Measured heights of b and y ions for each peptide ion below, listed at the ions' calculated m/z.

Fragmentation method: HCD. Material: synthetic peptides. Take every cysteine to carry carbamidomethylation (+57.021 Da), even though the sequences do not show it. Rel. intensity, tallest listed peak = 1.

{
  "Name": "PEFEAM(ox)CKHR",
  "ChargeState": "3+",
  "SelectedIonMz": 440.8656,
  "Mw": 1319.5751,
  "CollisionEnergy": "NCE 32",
  "peakList": [[175.1190, 1.000, "y1"], [227.1026, 0.450, "b2"], [300.6554, 0.090, "y4^2"], [312.1779, 0.660, "y2"], [374.1711, 0.180, "b3"], [409.6916, 0.320, "y6^2"], [440.2728, 0.190, "y3"], [474.2129, 0.180, "y7^2"], [503.2137, 0.060, "b4"], [547.7471, 0.310, "y8^2"], [574.2507, 0.110, "b5"], [600.3035, 0.410, "y4"], [612.2684, 0.190, "y9^2"], [747.3389, 0.130, "y5"], [818.3760, 0.190, "y6"], [947.4186, 0.100, "y7"]]
}

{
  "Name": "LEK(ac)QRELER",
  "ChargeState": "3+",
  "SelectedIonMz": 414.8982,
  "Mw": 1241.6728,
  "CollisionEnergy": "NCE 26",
  "peakList": [[175.1190, 0.040, "y1"], [243.1339, 0.060, "b2"], [351.6983, 0.030, "y5^2"], [415.7276, 0.080, "y6^2"], [417.2456, 0.020, "y3"], [500.7803, 0.740, "y7^2"], [546.2882, 0.010, "y4"], [565.3016, 1.000, "y8^2"], [826.4418, 0.020, "b6"]]
}

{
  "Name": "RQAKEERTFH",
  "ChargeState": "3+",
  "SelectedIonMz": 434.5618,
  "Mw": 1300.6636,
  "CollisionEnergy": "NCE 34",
  "peakList": [[156.0768, 1.000, "y1"], [280.6506, 0.040, "y4^2"], [285.1670, 0.070, "b2"], [307.1745, 0.060, "b5^2"], [345.1719, 0.210, "y5^2"], [356.2041, 0.090, "b3"], [409.6932, 0.030, "y6^2"], [449.7463, 0.100, "b7^2"], [484.2990, 0.100, "b4"], [500.2701, 0.100, "b8^2"], [573.8044, 0.200, "b9^2"], [613.3416, 0.100, "b5"], [689.3365, 0.090, "y5"], [818.3792, 0.090, "y6"]]
}

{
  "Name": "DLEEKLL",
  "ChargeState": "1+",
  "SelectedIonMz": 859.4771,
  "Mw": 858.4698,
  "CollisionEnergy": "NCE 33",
  "peakList": [[229.1183, 0.970, "b2"], [245.1860, 0.060, "y2"], [358.1609, 1.000, "b3"], [373.2809, 0.440, "y3"], [487.2035, 0.470, "b4"], [502.3235, 0.120, "y4"], [615.2985, 0.110, "b5"], [631.3661, 0.040, "y5"], [728.3825, 0.670, "b6"], [744.4502, 0.020, "y6"]]
}